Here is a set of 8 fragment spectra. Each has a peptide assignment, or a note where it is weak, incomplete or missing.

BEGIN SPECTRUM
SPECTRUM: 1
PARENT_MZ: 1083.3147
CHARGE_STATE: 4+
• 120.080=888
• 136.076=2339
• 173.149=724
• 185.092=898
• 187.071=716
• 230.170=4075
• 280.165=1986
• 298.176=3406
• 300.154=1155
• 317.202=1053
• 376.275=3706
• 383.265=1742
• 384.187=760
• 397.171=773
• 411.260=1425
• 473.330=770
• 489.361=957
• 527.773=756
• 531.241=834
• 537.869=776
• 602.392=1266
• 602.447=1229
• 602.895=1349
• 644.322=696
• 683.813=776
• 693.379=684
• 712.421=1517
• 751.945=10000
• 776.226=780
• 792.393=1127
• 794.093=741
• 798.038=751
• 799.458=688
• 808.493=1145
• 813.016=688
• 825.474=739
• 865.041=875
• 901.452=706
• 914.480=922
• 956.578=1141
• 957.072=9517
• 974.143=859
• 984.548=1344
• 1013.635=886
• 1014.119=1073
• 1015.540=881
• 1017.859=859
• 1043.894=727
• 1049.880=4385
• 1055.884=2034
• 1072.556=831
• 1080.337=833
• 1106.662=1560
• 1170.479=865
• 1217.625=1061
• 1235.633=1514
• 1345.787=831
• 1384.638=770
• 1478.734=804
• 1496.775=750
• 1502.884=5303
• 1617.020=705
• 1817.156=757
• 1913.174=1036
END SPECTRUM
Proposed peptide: (tmt)-SPQGLSDTGYSS(ph)DGISGSLGEIPSLIPSDEK(tmt)DLLK(tmt)
Posterior probability: 0.25
Other contenders: (tmt)-SPQGLSDTGYSSDGIS(ph)GSLGEIPSLIPSDEK(tmt)DLLK(tmt) (0.25); (tmt)-SPQGLSDTGYSSDGISGS(ph)LGEIPSLIPSDEK(tmt)DLLK(tmt) (0.20); (tmt)-SPQGLSDTGYS(ph)SDGISGSLGEIPSLIPSDEK(tmt)DLLK(tmt) (0.15)
Protein: Protein piccolo (Pclo, Q9JKS6)
Taxon: Rattus norvegicus
Assigned peaks, taking the likeliest candidate: {"y1": 376.275, "y2": 489.361, "y3": 602.447, "y5²⁺": 537.869, "y6²⁺": 602.392, "y9": 1502.884, "y9²⁺": 751.945, "y10²⁺": 808.493, "y11²⁺": 865.041, "y13": 1913.174, "y13²⁺": 957.072, "y16²⁺": 1106.662, "b1": 317.202, "b5": 712.421, "b6": 799.458, "b7": 914.480, "b8": 1015.540, "b9": 1072.556, "b10": 1235.633, "int(PS)": 185.092, "int(GE)": 187.071, "int(IPS-H2O)": 280.165, "int(IPS)": 298.176, "int(LGE)": 300.154, "int(IPSL)": 411.260, "int(PSDEK(tmt)D)": 901.452, "immonium Y": 136.076, "tag ion": 230.170, "y6²⁺ isotope": 602.895}

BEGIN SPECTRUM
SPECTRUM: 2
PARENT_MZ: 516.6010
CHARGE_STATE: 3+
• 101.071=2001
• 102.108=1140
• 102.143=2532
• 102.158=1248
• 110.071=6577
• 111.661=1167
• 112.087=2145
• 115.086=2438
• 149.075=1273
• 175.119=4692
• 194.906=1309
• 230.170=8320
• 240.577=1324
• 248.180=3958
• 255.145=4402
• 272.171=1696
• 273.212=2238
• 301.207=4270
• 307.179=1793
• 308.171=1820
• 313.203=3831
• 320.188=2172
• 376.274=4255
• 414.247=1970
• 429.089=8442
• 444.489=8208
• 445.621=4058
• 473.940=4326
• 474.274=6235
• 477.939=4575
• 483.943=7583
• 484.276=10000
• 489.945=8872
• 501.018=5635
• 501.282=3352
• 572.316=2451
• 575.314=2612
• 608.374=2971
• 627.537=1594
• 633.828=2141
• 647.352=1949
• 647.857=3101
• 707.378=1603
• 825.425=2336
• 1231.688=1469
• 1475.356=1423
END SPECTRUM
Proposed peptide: (tmt)-APARPSS(ph)ASAAPR
Posterior probability: 0.70
Other contenders: (tmt)-APARPS(ph)SASAAPR (0.25)
Protein: Microtubule-associated protein 1S (Map1s, P0C5W1)
Taxon: Rattus norvegicus
Assigned peaks, taking the likeliest candidate: {"y1": 175.119, "y2": 272.171, "y4": 414.247, "y5": 501.282, "y6": 572.316, "b1": 301.207, "b4²⁺": 313.203, "y2-NH3": 255.145, "y9-H3PO4": 825.425, "y12-H3PO4²⁺": 575.314, "b4-NH3": 608.374, "a1": 273.212, "precursor-H3PO4³⁺": 483.943, "immonium R-NH3": 112.087, "tag ion": 230.170, "precursor-H3PO4³⁺ isotope": 484.276}

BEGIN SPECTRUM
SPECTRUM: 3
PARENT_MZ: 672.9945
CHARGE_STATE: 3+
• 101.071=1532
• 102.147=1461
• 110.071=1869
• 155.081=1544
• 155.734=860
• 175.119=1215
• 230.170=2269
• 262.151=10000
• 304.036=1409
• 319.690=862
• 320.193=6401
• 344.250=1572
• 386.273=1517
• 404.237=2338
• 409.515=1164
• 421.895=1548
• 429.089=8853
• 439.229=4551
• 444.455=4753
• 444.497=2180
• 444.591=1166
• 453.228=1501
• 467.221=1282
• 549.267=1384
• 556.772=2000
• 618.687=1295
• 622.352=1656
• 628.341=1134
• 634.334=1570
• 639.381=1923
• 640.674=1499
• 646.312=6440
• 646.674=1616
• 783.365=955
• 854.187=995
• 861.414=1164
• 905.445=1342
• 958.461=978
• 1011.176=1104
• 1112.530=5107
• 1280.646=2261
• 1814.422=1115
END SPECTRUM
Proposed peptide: (tmt)-RPSS(ph)PAPGPSQPATDSR
Posterior probability: 0.90
Other contenders: (tmt)-RPS(ph)SPAPGPSQPATDSR (0.05)
Chemical formula: C78[13C]4H135N25[15N]O31P
Calculated monoisotopic mass: 2015.9629 Da
Bonds covered: 9 of 16
Protein: Histone H3-like centromeric protein A (Cenpa, A6HAC7)
Taxon: Rattus norvegicus
Assigned peaks, taking the likeliest candidate: {"y1": 175.119, "y2": 262.151, "y5": 549.267, "y6": 646.312, "y8": 861.414, "y9": 958.461, "y11": 1112.530, "y11²⁺": 556.772, "y13": 1280.646, "b1": 386.273, "b6": 905.445, "b6²⁺": 453.228, "b4-H3PO4": 639.381, "b4-H3PO4²⁺": 320.193, "b6-H3PO4²⁺": 404.237, "int(PG)": 155.081, "immonium Q": 101.071, "tag ion": 230.170}

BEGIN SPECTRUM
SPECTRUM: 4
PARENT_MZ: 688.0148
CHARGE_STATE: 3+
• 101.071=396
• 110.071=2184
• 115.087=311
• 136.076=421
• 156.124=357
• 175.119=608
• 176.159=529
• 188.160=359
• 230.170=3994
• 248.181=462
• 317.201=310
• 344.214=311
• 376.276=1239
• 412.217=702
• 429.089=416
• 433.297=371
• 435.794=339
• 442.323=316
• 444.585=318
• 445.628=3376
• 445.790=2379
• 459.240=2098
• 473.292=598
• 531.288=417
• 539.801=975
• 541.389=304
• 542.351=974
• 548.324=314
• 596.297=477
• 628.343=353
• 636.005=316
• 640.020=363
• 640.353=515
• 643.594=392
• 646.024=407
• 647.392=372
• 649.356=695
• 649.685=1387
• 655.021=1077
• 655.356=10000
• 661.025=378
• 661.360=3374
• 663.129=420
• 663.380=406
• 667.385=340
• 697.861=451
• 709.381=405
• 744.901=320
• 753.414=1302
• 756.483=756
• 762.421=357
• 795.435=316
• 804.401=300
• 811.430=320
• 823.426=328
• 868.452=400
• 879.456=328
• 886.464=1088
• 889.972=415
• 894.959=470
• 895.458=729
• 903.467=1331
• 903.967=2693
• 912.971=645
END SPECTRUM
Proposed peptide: (tmt)-NDHLNVRPSC(cam)PS(ph)K(tmt)
Posterior probability: 0.95
Other contenders: (tmt)-NDHLNVRPS(ph)C(cam)PSK(tmt) (0.05)
Chemical formula: C78[13C]8H143N24[15N]2O28PS
Calculated monoisotopic mass: 2061.0233 Da
Bonds covered: 7 of 12
Protein: A-kinase anchor protein SPHKAP (Sphkap, P0C6C0)
Taxon: Rattus norvegicus
Assigned peaks, taking the likeliest candidate: {"y1": 376.276, "b1": 344.214, "b2": 459.240, "b3": 596.297, "b4": 709.381, "b5": 823.426, "b5²⁺": 412.217, "b7²⁺": 539.801, "y3-H3PO4": 542.351, "y6-H3PO4": 886.464, "y9-H3PO4²⁺": 628.343, "y11-H3PO4²⁺": 753.414, "b7-NH3²⁺": 531.288, "a5": 795.435, "precursor-H3PO4³⁺": 655.356, "immonium H": 110.071, "tag ion": 230.170}

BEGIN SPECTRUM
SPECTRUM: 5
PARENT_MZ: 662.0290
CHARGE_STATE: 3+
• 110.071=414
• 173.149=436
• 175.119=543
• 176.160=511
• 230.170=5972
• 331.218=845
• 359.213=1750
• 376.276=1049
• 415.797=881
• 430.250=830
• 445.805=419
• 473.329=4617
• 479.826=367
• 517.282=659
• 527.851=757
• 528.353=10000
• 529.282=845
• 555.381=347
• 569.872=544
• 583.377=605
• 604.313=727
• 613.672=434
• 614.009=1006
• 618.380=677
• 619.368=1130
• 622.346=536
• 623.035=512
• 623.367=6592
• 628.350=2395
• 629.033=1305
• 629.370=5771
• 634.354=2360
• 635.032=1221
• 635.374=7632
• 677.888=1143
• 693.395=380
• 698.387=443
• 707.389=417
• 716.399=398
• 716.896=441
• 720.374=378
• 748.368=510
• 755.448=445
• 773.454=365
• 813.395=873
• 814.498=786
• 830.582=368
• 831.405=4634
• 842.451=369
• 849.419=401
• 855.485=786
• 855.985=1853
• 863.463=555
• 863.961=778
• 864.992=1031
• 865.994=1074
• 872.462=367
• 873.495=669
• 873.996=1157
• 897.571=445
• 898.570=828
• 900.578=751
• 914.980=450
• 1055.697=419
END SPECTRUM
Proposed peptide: (tmt)-EASSGST(ph)PQK(tmt)PK(tmt)
Posterior probability: 0.98
Other contenders: none close
Chemical formula: C74[13C]12H146N18[15N]3O29P
Calculated monoisotopic mass: 1983.0647 Da
Bonds covered: 10 of 11
Assigned peaks: {"y1": 376.276, "y2": 473.329, "y3": 830.582, "y3²⁺": 415.797, "y4²⁺": 479.826, "y5": 1055.697, "y5²⁺": 528.353, "b1": 359.213, "b2": 430.250, "b3": 517.282, "b4": 604.313, "b6": 748.368, "y6-H3PO4²⁺": 569.872, "b7-H3PO4": 831.405, "b10-H3PO4²⁺": 707.389, "a1": 331.218, "a6": 720.374, "precursor-H3PO4³⁺": 629.370, "int(PQK(tmt))": 583.377, "tag ion": 230.170}

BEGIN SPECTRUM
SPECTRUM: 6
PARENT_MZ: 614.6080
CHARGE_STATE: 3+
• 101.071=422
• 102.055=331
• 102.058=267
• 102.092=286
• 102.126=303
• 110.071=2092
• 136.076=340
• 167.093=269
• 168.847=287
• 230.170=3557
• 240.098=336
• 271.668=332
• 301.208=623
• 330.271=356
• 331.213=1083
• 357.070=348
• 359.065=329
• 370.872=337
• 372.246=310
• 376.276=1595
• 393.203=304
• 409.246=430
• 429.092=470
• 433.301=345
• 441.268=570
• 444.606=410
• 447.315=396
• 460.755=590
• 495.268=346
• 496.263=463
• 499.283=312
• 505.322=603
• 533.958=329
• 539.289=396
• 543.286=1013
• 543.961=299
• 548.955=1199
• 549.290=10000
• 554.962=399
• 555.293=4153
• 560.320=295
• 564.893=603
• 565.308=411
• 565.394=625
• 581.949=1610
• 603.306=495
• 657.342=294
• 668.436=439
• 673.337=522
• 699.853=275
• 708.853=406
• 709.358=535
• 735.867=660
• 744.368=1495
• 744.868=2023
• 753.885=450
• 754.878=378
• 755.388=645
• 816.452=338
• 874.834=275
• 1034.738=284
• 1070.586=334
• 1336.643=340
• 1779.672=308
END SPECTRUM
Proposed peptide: (tmt)-AAS(ph)SES(ph)SGDREK(tmt)
Posterior probability: 0.85
Other contenders: (tmt)-AAS(ph)SESS(ph)GDREK(tmt) (0.10)
Chemical formula: C62[13C]8H120N18[15N]2O33P2
Calculated monoisotopic mass: 1840.8011 Da
Bonds covered: 6 of 11
Protein: Splicing factor 3b, subunit 2 (Predicted), isoform CRA_a (Sf3b2, A6HZ38)
Taxon: Rattus norvegicus
Assigned peaks, taking the likeliest candidate: {"y1": 376.276, "y2": 505.322, "y3²⁺": 331.213, "y6²⁺": 460.755, "b1": 301.208, "b2": 372.246, "y5-NH3": 816.452, "y7-H3PO4²⁺": 495.268, "y9-H3PO4²⁺": 603.306, "b3-H3PO4": 441.268, "b5-H3PO4": 657.342, "precursor-H3PO4³⁺": 581.949, "immonium E": 102.055, "tag ion": 230.170}

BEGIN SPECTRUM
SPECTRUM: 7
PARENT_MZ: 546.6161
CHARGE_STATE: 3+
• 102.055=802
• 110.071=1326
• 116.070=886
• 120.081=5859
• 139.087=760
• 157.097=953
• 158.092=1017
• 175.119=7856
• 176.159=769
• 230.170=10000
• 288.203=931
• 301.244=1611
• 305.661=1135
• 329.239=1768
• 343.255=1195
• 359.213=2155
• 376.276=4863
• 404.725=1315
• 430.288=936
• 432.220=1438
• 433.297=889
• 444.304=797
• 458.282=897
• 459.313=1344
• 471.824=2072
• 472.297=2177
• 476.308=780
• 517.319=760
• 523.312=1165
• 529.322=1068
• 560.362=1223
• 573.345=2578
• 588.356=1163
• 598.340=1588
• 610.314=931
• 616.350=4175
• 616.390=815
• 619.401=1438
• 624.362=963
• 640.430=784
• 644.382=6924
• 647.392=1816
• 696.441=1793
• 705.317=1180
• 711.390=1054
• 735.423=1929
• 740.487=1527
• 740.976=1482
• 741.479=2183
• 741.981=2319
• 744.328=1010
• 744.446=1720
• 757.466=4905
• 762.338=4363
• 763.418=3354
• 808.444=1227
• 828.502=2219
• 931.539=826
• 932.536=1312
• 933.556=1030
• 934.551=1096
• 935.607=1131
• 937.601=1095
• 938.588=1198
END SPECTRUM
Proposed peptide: (tmt)-LEGSFLGGSEAGER
Posterior probability: 0.99
Other contenders: none close
Chemical formula: C67[13C]4H113N18[15N]O25
Calculated monoisotopic mass: 1636.8260 Da
Bonds covered: 9 of 13
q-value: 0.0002
Protein: Neurosecretory protein VGF (Vgf, P20156)
Taxon: Rattus norvegicus
Assigned peaks: {"y1": 175.119, "y4": 432.220, "y7": 705.317, "y8": 762.338, "b1": 343.255, "b2": 472.297, "b3": 529.322, "b4": 616.350, "b5": 763.418, "y1-NH3": 158.092, "y8-H2O": 744.328, "b4-H2O": 598.340, "a2": 444.304, "a4": 588.356, "a5": 735.423, "immonium E": 102.055, "immonium F": 120.081, "tag ion": 230.170}

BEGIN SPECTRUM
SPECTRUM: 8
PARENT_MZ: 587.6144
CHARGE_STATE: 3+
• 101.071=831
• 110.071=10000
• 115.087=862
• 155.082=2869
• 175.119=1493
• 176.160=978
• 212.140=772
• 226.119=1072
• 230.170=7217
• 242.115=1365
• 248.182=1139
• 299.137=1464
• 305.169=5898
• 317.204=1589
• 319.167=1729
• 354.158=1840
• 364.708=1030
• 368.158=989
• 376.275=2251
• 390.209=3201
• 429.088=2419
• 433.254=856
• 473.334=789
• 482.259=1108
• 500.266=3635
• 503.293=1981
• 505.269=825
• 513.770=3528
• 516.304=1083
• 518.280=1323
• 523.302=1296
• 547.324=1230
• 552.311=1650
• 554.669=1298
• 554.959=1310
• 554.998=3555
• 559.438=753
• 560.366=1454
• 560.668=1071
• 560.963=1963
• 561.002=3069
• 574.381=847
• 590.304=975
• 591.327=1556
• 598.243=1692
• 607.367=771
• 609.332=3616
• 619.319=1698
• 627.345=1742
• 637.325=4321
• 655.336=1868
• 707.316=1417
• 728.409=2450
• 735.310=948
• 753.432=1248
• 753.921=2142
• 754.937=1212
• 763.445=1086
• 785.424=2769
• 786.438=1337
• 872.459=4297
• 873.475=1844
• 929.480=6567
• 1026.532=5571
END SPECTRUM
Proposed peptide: (tmt)-SS(ph)GGHPGSGPQLGTGR
Posterior probability: 0.90
Other contenders: (tmt)-S(ph)SGGHPGSGPQLGTGR (0.05)
Chemical formula: C66[13C]4H115N23[15N]O27P
Calculated monoisotopic mass: 1759.8206 Da
Bonds covered: 10 of 15
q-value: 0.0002
Protein: PDZ domain-containing protein GIPC1 (Gipc1, Q9Z254)
Taxon: Rattus norvegicus
Assigned peaks, taking the likeliest candidate: {"y1": 175.119, "y4": 390.209, "y5": 503.293, "y7": 728.409, "y7²⁺": 364.708, "y8": 785.424, "y9": 872.459, "y10": 929.480, "y11": 1026.532, "y11²⁺": 513.770, "b1": 317.204, "b4": 598.243, "b5": 735.310, "b5²⁺": 368.158, "b4-H3PO4": 500.266, "b5-H3PO4": 637.325, "b5-H3PO4²⁺": 319.167, "precursor-H3PO4³⁺": 554.959, "int(PG)": 155.082, "int(PQ)": 226.119, "int(PGS)": 242.115, "int(PGSG)": 299.137, "immonium Q": 101.071, "immonium H": 110.071, "tag ion": 230.170}

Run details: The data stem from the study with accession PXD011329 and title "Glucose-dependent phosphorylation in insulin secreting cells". The sample comes from Rattus norvegicus. Protein digestion was performed with trypsin. What were the spectra measured on? LTQ Orbitrap Elite.